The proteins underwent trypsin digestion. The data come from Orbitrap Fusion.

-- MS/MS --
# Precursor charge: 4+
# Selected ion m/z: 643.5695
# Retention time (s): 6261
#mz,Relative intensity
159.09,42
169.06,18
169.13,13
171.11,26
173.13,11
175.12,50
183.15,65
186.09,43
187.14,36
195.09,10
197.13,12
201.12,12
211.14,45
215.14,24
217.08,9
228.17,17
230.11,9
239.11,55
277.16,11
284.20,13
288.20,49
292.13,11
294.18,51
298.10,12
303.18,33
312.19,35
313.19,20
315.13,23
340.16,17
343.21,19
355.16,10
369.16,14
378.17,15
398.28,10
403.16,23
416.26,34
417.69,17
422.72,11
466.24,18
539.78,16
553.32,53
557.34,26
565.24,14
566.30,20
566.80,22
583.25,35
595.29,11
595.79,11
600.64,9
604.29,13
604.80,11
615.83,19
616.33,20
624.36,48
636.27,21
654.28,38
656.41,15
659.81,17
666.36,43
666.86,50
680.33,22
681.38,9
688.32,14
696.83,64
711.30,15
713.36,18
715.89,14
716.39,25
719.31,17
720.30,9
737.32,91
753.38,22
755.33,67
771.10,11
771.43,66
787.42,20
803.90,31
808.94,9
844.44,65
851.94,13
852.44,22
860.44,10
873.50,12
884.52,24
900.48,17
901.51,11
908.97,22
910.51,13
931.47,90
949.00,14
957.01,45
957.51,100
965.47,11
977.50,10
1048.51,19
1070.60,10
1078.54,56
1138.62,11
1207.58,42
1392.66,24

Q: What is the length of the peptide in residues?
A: The peptide is 23 residues long.

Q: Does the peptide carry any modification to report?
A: None.

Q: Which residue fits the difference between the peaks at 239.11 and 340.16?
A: With a residue mass of 101.05, threonine (T) matches the gap of 101.05.

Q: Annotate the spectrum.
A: 175.12 -> y1, 288.20 -> y2, 416.26 -> y3, 553.32 -> y4, 277.16 -> y4++, 624.36 -> y5, 787.42 -> y6, 844.44 -> y7, 422.72 -> y7++, 931.47 -> y8, 466.24 -> y8++, 1078.54 -> y9, 539.78 -> y9++, 1207.58 -> y10, 1392.66 -> y12, 696.83 -> y12++, 753.38 -> y13++, 803.90 -> y14++, 860.44 -> y15++, 908.97 -> y16++, 239.11 -> b2, 340.16 -> b3, 583.25 -> b5, 292.13 -> b5++, 654.28 -> b6, 755.33 -> b7, 378.17 -> b7++, 965.47 -> b9, 595.29 -> y10-H2O++, 659.81 -> y11-NH3++, 688.32 -> y12-NH3++, 565.24 -> b5-H2O, 636.27 -> b6-H2O, 737.32 -> b7-H2O, 369.16 -> b7-H2O++, 417.69 -> b8-H2O++, 1048.51 -> b10-H2O, 171.11 -> int LG, 183.15 -> int PL-CO, 186.09 -> int GQ, 187.14 -> int LT-CO, 197.13 -> int LT-H2O, 211.14 -> int PL, 215.14 -> int LT, 230.11 -> int TQ, 294.18 -> int TPL-H2O, 312.19 -> int TPL, 315.13 -> int QDA, 595.79 -> y10-H2O++ M+1

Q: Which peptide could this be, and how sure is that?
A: THTQDATPLTLGQEFSGYAHQIR
ID confidence: almost certain
Likely co-fragmented peptide: SEWLDVTLPAR (2+, m/z 643.84): 217.08 -> b2, 343.21 -> y3, 403.16 -> b3, 557.34 -> y5, 656.41 -> y6, 771.43 -> y7, 884.52 -> y8, 1070.60 -> y9